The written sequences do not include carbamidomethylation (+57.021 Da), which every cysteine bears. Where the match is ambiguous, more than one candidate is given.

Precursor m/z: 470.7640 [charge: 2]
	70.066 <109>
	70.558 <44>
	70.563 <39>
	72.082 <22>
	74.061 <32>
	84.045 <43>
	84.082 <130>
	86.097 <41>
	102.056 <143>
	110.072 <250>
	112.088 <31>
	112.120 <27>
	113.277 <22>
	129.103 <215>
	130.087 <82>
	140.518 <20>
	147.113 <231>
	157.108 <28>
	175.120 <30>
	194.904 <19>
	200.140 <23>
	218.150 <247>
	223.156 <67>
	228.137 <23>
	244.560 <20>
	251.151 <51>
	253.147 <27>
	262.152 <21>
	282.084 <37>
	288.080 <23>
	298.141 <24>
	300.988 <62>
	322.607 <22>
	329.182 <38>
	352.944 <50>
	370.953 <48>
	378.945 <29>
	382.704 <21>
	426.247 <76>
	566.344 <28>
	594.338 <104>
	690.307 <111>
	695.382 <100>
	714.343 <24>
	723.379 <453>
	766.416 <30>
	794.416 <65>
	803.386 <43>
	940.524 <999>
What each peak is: {"940.524": "parent", "723.379": "b7", "218.150": "y2", "147.113": "y1", "129.103": "y1-H2O", "102.056": "imm. E", "84.082": "imm. K-NH3", "70.066": "imm. P", "594.338": "b6", "695.382": "y7-H2O", "130.087": "y1-NH3", "426.247": "b4", "794.416": "b8", "84.045": "imm. E-H2O", "329.182": "y3-H2O", "74.061": "imm. T", "112.088": "imm. R-NH3", "766.416": "y8-H2O", "566.344": "a6", "253.147": "b5-H2O 2+", "298.141": "int(PAE)", "200.140": "y2-H2O", "262.152": "b5 2+"}
Proposed sequence: RAPTPAEAK
How sure: almost certain, 99%
Also possible: -
Modified residues: none | Chemical formula: C40H69N13O13 | Monoisotopic mass: 939.5138 Da | Matched intensity: 73% | From protein: DNA gyrase subunit A (gyrA, A0A7H8UF28) | Protein positions: 399-407 | Stretches of unproven order: R1-T4

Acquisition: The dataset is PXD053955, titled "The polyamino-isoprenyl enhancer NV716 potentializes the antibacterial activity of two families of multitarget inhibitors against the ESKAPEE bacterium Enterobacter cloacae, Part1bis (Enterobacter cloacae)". Species: Enterobacter cloacae. Sample conditions: strain: ATCC 23355; material: cell lysate; extract: streptavidin enrichment of click-labelled proteins. Digestion enzyme: trypsin. Source instrument: Q Exactive Plus. Fragment peaks have been charge-reduced to 1+ wherever their charge could be determined.